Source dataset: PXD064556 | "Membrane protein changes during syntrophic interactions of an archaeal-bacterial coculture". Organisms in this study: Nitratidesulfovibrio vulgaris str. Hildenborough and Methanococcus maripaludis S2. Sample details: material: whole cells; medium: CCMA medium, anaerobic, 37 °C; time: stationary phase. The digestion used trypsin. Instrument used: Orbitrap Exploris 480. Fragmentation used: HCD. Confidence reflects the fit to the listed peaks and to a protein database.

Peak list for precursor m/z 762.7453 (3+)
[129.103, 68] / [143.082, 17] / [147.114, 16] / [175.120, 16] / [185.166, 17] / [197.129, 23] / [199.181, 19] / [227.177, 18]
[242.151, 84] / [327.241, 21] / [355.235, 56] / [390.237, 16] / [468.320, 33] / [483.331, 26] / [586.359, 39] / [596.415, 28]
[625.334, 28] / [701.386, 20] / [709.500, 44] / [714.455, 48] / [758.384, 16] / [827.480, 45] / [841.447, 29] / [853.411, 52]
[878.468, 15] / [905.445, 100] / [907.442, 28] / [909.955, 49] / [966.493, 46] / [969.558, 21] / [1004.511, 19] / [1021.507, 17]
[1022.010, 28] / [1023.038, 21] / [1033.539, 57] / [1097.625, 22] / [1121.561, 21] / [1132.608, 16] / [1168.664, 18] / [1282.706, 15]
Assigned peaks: -
Candidate peptides: unidentified
Precursor neutral mass: 2285.214 Da